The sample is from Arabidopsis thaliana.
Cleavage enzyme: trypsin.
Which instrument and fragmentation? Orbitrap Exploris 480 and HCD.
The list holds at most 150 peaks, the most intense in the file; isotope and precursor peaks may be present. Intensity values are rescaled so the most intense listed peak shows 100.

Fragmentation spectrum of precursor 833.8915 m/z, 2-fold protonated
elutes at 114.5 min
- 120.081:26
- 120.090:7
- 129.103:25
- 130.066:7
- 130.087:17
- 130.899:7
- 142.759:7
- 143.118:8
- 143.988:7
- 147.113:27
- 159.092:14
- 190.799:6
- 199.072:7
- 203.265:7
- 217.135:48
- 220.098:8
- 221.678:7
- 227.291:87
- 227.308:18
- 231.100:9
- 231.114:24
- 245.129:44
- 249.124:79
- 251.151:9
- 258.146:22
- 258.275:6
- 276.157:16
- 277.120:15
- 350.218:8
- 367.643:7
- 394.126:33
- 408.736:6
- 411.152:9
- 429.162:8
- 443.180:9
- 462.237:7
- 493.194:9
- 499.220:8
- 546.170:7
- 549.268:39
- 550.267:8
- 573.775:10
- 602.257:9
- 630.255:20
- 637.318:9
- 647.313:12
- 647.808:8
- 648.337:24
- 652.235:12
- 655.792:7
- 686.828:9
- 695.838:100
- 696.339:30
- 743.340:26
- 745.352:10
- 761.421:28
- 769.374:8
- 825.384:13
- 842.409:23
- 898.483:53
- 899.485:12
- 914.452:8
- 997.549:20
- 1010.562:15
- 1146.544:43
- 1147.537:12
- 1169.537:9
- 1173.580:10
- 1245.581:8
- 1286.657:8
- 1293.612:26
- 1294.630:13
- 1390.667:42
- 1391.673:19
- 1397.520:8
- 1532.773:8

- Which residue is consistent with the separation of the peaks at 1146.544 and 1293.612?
  Observed 147.068, residue mass 147.068, matched to phenylalanine (F).

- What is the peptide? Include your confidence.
  EFPFC(+45.99)VHLVSWEK
Match confidence: confident, 99%

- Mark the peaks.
  147.113 [y1 +K]; 276.157 [y2 +E]; 462.237 [y3 +W]; 549.268 [y4 +S]; 648.337 [y5 +V]; 761.421 [y6 +L]; 898.483 [y7 +H]; 997.549 [y8 +V]; 1146.544 [y9 +C(+45.99)]; 573.775 [y9^2]; 1293.612 [y10 +F]; 647.313 [y10^2]; 1390.667 [y11 +P]; 695.838 [y11^2]; 769.374 [y12^2 +F]; 277.120 [b2 +EF]; 129.103 [y1-H2O]; 130.087 [y1-NH3]; 258.146 [y2-H2O]; 686.828 [y11-H2O^2]; 652.235 [b5-H2O]; 249.124 [a2]; 825.384 [p-NH3^2]; 217.135 [internal FP-CO]; 245.129 [internal FP]; 251.151 [internal HL]; 350.218 [internal VHL]; 394.126 [internal PFC(+45.99)]; 493.194 [internal PFC(+45.99)V]; 499.220 [internal C(+45.99)VHL]; 630.255 [internal PFC(+45.99)VH]; 743.340 [internal PFC(+45.99)VHL]; 120.081 [immonium F]; 159.092 [immonium W]; 550.267 [y4+i]; 696.339 [y11^2+i]; 899.485 [y7+i]; 1391.673 [y11+i]

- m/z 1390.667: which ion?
  The peak at m/z 1390.667 is the ion y11, which here means the last 11 residues (PFCVHLVSWEK), charge 1+.

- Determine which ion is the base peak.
  The m/z 695.838 peak is y11^2, meaning the last 11 residues (PFCVHLVSWEK), charge 2+.